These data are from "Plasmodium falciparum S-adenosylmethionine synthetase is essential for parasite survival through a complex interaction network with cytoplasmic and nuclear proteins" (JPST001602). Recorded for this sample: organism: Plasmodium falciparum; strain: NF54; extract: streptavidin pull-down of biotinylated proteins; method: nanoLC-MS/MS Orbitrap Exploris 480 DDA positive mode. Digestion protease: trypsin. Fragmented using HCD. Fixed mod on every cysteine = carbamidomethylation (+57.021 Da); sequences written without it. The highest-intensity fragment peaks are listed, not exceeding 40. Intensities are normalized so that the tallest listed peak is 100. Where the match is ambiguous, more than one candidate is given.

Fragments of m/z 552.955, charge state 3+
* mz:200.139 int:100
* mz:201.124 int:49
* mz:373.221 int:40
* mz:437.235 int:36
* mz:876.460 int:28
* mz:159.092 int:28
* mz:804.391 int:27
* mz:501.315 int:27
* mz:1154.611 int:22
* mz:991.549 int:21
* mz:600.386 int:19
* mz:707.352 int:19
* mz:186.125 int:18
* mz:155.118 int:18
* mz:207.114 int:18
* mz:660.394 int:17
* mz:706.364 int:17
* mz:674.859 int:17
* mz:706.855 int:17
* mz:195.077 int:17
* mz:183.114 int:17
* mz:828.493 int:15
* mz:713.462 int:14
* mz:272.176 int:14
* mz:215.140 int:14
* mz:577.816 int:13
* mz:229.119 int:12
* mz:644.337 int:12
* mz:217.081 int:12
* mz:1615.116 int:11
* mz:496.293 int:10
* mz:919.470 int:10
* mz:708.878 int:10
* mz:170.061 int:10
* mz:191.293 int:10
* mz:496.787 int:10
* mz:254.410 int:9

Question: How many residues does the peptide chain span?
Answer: Peptide length = 13 residues.

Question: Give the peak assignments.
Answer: 373.221 (y3 +PTR), 501.315 (y4 +K), 600.386 (y5 +V), 713.462 (y6 +I), 828.493 (y7 +D), 991.549 (y8 +Y), 1154.611 (y9 +Y), 577.816 (y9++), 706.364 (y11-H2O++), 706.855 (y11-NH3++), 200.139 (a2), 201.124 (int. DI-CO), 229.119 (int. DI), 707.352 (y11-NH3++ M+1)

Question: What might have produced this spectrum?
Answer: NIQM[Oxidation]YYDIVKPTR
ID confidence: secure, 99%
Runners-up: nothing close

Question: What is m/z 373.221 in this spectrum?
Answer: The identity of the m/z 373.221 peak is y3: the last 3 residues (PTR), charge 1+.

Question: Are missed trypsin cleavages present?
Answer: There are none.